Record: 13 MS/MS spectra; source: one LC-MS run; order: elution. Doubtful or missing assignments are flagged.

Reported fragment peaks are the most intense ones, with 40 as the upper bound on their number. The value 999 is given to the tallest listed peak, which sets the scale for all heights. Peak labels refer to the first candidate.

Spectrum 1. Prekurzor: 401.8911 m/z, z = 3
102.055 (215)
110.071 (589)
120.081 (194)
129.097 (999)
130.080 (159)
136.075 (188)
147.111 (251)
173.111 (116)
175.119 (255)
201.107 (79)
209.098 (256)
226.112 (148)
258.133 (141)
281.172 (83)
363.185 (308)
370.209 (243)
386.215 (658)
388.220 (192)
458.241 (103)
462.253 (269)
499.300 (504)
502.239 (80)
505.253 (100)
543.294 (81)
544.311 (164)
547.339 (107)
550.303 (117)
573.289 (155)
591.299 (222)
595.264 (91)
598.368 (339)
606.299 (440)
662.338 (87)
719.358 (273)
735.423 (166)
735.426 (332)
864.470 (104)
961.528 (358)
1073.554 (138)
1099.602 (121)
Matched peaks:
y1	175.12
y3	386.22
y4	499.30
y5	598.37
y6	735.43
y7	864.47
y8	961.53
b5	606.30
imm. E	102.06
imm. H	110.07
Assignment: NKPEHVLPNR, 99%

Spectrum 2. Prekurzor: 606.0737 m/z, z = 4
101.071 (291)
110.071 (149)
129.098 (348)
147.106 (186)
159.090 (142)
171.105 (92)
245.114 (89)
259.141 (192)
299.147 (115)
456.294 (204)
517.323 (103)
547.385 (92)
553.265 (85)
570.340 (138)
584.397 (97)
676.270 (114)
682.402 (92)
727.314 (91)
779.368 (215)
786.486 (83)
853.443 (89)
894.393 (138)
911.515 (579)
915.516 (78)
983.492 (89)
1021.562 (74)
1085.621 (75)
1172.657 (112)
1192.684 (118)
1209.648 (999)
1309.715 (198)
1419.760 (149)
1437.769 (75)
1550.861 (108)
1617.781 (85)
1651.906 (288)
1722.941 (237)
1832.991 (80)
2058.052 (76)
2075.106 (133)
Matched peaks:
y8	915.52
y10	1085.62
y11	1172.66
y12	1309.72
y13	1437.77
y14	1550.86
y15	1651.91
y16	1722.94
b18²⁺	983.49
y13-H2O	1419.76
y17-H2O	1832.99
y19-H2O	2075.11
a1	101.07
imm. H	110.07
Assignment: QTVQNQATLQHSGLESDKPLVK, 90%

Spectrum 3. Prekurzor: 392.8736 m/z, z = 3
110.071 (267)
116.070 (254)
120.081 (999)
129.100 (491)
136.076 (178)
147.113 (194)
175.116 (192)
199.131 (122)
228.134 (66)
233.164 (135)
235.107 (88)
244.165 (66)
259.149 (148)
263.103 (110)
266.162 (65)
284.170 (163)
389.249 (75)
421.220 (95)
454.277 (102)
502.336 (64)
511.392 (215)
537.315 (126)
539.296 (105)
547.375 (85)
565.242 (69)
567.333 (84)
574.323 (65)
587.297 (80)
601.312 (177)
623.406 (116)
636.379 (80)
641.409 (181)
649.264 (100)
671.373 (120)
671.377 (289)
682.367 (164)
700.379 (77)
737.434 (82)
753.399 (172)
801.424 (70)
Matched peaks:
y1	147.11
y2	284.17
y3²⁺	199.13
y4	454.28
y5	601.31
y6	700.38
y7	801.42
y2-H2O	266.16
y5-CH4SO	537.32
y6-CH4SO	636.38
a2	233.16
imm. H	110.07
imm. F	120.08
Assignment: IFDTVM(+15.99)GIHK, 99%

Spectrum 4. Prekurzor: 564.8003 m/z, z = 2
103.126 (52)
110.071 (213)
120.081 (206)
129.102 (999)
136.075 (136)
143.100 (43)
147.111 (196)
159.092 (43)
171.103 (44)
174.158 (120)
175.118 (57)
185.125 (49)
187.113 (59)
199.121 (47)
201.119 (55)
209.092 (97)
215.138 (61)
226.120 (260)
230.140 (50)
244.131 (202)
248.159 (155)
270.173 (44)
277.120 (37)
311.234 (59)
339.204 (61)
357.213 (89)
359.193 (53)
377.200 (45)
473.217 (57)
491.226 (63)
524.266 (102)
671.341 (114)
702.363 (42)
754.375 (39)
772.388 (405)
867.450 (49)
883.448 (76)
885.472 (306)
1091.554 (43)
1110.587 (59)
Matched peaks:
y1	147.11
y2	248.16
y3	377.20
y4	524.27
y5	671.34
y6	772.39
y7	885.47
b2	244.13
b3	357.21
y1-H2O	129.10
y3-H2O	359.19
y6-H2O	754.38
y7-H2O	867.45
b2-H2O	226.12
b3-H2O	339.20
int. IT	215.14
int. FE	277.12
imm. F	120.08
Assignment: DKITFFETK, 99%

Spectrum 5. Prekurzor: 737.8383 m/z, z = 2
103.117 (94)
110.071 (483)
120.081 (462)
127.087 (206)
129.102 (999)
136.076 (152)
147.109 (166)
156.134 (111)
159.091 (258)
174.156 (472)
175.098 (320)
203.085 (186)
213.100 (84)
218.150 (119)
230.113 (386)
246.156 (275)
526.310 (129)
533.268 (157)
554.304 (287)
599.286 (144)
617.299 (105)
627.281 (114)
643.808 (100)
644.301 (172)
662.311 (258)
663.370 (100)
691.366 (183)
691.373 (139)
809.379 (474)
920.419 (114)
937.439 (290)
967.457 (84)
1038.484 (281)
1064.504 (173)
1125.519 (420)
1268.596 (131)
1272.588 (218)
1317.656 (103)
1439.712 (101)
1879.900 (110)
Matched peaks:
y2	246.16
y5	533.27
y6	662.31
y7	809.38
y8	937.44
y9	1038.48
y10	1125.52
y11	1272.59
b2	203.09
y6-H2O	644.30
y8-NH3	920.42
imm. F	120.08
Assignment: AMFSTQFEATDAR, 99%

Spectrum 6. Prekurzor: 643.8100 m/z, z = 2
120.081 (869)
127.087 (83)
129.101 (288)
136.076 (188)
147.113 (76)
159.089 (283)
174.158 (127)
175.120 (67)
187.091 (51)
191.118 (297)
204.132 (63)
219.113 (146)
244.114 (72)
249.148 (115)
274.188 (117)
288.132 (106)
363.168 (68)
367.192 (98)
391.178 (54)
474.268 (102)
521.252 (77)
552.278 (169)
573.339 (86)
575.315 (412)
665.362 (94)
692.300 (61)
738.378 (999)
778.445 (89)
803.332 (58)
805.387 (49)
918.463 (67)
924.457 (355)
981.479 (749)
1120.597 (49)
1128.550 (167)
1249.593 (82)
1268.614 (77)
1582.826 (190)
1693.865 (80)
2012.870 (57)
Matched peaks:
y1	175.12
y2	274.19
y4	474.27
y5	575.32
y6	738.38
y7	924.46
y8	981.48
y9	1128.55
b4	363.17
b3-H2O	288.13
int. FGW	391.18
imm. F	120.08
imm. Y	136.08
imm. W	159.09
Assignment: GTFGWYTAEVR, 99%

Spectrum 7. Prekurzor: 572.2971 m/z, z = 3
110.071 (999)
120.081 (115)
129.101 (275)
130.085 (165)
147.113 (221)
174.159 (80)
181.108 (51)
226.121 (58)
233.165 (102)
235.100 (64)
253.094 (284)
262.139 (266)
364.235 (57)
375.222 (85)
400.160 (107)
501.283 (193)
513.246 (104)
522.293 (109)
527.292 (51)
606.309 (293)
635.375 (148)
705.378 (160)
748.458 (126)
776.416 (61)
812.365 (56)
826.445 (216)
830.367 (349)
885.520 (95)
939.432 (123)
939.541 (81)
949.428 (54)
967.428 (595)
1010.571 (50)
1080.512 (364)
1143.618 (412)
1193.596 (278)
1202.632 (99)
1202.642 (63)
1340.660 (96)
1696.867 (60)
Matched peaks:
y1	147.11
y2	262.14
y3	375.22
y4	522.29
y5	635.38
y6	748.46
y7	885.52
y10	1202.64
b2	253.09
b3	400.16
b4	513.25
b7	830.37
b8	967.43
b9	1080.51
b10	1193.60
b11	1340.66
y1-H2O	129.10
y1-NH3	130.09
b7-H2O	812.37
a8	939.43
int. HLL	364.24
imm. H	110.07
imm. F	120.08
Assignment: HDFITTDHLLFIDK, 99%

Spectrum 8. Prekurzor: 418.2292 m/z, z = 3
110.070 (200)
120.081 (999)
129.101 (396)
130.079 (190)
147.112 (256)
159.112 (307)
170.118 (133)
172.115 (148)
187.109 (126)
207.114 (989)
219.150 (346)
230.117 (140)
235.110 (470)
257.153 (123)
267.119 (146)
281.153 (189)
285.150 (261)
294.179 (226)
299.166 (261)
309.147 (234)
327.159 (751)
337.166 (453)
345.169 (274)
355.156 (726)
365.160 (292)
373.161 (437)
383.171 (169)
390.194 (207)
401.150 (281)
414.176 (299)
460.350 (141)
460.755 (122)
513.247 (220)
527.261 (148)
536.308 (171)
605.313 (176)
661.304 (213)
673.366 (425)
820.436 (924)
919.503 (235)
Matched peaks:
y1	147.11
y2	294.18
y4	536.31
y5	673.37
y6	820.44
y7	919.50
b2	187.11
y1-H2O	129.10
a2	159.11
int. FHE	414.18
int. VFHE	513.25
int. FHEI	527.26
imm. H	110.07
imm. F	120.08
Assignment: VSFVFHEIFK, 99%

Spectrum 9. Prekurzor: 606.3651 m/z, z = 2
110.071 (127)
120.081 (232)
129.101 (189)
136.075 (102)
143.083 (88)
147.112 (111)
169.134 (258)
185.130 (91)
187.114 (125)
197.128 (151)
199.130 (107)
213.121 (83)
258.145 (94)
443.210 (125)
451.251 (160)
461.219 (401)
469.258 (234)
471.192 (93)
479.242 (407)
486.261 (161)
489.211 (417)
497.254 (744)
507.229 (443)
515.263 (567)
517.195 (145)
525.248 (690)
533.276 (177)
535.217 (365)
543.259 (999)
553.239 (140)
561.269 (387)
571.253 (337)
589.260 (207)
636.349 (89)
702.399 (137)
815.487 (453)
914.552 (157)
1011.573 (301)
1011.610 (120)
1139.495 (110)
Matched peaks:
y1	147.11
y6	702.40
y7	815.49
y8	914.55
y9	1011.61
y1-H2O	129.10
Assignment: LSPVLEELIAK, 90%

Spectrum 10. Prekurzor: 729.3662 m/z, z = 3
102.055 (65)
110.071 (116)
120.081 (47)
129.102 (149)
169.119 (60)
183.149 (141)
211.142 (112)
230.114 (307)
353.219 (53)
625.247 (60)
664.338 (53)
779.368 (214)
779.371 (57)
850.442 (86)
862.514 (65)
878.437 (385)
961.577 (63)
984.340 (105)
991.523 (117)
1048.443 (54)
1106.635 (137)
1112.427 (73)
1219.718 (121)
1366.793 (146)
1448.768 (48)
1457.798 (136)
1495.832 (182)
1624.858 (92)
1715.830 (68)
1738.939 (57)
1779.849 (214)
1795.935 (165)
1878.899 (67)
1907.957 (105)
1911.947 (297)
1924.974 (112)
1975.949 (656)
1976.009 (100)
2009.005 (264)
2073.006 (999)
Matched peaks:
y5	625.25
y8	984.34
y9	1112.43
y16	1779.85
y17	1878.90
y18	1975.95
y19	2073.01
b2	211.14
b9	862.51
y9-CH4SO	1048.44
y16-CH4SO	1715.83
y18-CH4SO	1911.95
y19-CH4SO	2009.01
a2	183.15
int. PVGV	353.22
imm. E	102.06
Assignment: IPPVGVIGELVKDEDGDM(+15.99)MR, 45%; IPPVGVIGELVKDEDGDMM(+15.99)R, 40%
Positional isomers that this scan does not fully resolve.

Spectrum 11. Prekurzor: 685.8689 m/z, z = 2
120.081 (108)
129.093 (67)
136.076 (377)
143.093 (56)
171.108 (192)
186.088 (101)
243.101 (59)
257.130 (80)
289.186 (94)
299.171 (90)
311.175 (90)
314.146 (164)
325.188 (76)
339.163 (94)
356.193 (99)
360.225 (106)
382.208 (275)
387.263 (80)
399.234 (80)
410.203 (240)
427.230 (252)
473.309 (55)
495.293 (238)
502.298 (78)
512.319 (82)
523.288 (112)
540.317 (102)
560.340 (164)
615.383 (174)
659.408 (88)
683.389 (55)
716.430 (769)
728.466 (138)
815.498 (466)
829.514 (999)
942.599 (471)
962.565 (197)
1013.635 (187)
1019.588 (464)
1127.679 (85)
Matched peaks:
y4	502.30
y5	615.38
y6	728.47
y7	815.50
y8	962.57
y9	1019.59
imm. F	120.08
imm. Y	136.08
Assignment: STYGFSILDIVR, 99%
Looks chimeric with: LGANAILGVSLAAAK [z=2] - y3 289.19, b4 356.19, y4 360.23, b5 427.23, y5 473.31, b6 540.32, y6 560.34, y7 659.41, y8 716.43, y9 829.51, y10 942.60, y11 1013.64, y12 1127.68

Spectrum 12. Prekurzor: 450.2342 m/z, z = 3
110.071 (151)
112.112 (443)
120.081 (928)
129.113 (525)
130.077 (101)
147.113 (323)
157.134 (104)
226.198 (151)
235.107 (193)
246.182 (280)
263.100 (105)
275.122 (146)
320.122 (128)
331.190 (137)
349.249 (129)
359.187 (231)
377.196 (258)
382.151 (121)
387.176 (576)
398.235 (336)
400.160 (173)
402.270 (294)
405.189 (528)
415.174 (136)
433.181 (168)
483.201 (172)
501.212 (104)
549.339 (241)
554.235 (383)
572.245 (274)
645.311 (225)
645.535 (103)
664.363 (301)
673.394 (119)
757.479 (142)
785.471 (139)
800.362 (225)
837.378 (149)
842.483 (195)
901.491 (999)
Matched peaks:
y1	147.11
y2	246.18
y4	402.27
y5	549.34
y6	664.36
b2	263.10
b3	400.16
b4	501.21
b5	572.25
b7	800.36
b3-H2O	382.15
b4-H2O	483.20
b5-H2O	554.24
a2	235.11
int. DFG	320.12
imm. H	110.07
imm. F	120.08
Assignment: DFHTAIDFGVVK, 99%

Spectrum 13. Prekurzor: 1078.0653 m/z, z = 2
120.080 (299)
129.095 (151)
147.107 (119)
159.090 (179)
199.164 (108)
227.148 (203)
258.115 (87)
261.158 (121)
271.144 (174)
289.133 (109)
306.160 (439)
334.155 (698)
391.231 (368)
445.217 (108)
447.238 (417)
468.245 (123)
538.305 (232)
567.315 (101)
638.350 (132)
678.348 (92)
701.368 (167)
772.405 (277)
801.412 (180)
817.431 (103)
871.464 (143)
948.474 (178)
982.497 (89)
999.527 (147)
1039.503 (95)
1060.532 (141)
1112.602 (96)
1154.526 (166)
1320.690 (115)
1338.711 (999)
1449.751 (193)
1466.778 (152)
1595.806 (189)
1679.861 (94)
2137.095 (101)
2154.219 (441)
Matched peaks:
y3	391.23
y4	538.31
y5	701.37
y6	772.41
y7	871.46
y8	999.53
y9	1112.60
y11	1338.71
y12	1466.78
y13	1595.81
b2	334.16
b3	447.24
b6	817.43
y8-NH3	982.50
y11-H2O	1320.69
y12-NH3	1449.75
a2	306.16
int. FL	261.16
int. LEQP	468.25
int. PEIQV	567.32
int. PEIQVA	638.35
imm. F	120.08
imm. W	159.09
Assignment: WFLLEQPEIQVAYFPFK, 99%

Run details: Digestion protease: trypsin.